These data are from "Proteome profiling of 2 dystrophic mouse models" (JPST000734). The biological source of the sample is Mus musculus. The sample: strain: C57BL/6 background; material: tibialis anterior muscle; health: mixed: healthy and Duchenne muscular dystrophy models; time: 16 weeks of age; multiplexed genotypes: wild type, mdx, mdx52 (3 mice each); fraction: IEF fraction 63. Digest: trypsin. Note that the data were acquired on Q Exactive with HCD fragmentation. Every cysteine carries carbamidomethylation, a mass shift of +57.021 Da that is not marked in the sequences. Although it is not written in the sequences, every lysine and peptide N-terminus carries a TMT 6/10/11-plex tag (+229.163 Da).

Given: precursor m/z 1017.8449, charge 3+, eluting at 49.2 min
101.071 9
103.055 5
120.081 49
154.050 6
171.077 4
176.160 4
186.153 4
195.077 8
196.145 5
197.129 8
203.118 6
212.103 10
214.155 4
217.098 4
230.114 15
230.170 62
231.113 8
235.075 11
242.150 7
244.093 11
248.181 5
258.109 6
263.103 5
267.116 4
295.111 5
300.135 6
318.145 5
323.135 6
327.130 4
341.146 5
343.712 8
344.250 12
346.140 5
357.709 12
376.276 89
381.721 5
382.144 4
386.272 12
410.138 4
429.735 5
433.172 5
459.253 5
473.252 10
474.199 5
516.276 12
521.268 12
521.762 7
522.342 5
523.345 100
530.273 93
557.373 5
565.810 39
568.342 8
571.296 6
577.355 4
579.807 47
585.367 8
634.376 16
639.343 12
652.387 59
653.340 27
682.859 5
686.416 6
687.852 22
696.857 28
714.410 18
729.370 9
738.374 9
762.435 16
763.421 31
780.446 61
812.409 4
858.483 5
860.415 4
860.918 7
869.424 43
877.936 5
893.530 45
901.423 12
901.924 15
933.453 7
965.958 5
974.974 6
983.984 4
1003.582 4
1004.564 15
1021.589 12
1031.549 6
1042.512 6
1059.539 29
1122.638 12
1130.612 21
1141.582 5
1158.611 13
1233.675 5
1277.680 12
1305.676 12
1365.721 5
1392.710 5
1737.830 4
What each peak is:
y1 +K: 376.276
y2 +F: 523.345
y3 +E: 652.387
y4 +Q: 780.446
y5 +I: 893.530
y6 +Q: 1021.589
y7 +T: 1122.638
y9 +DQ: 1365.721
b1 +R: 386.272
b4 +AGA: 585.367
b5 +E: 714.410
b5^2+: 357.709
b7^2+ +GS: 429.735
b8^2+ +S: 473.252
b9 +N: 1059.539
b9^2+: 530.273
b10 +V: 1158.611
b10^2+: 579.807
b11 +F: 1305.676
b11^2+: 653.340
b12 +S: 1392.710
b12^2+: 696.857
b15^2+ +M[Oxidation]FD: 901.423
y3-H2O: 634.376
y4-H2O: 762.435
y4-NH3: 763.421
y4-H2O^2+: 381.721
y6-H2O: 1003.582
y6-NH3: 1004.564
y8-NH3: 1233.675
b4-NH3: 568.342
b9-NH3: 1042.512
b9-H2O^2+: 521.268
b9-NH3^2+: 521.762
b10-NH3: 1141.582
b10-NH3^2+: 571.296
b12-H2O^2+: 687.852
b15-CH4SO: 1737.830
a4: 557.373
a5: 686.416
a9: 1031.549
a10: 1130.612
a11: 1277.680
QT-H2O internal: 212.103
QI-CO internal: 214.155
QT internal: 230.114
SM[Oxidation] internal: 235.075
QI internal: 242.150
DQ internal: 244.093
QE internal: 258.109
FD internal: 263.103
M[Oxidation]F-CO internal: 267.116
M[Oxidation]F internal: 295.111
FSM[Oxidation] internal: 382.144
M[Oxidation]FD internal: 410.138
immonium Q: 101.071
immonium F: 120.081
intact tag: 230.170
b15^2+ iso1: 901.924
Top hit: RAGAEGSSNVFSM[Oxidation]FDQTQIQEFK, probability 0.99
Mods: oxidation on M13
Theoretical neutral mass: 3050.5173 Da
Mass error: -1.5 ppm
Matched intensity: 78%
Bonds covered: 18 of 22
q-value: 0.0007
Residues the ladder does not order: A2-A4, G6-S7, M13-F14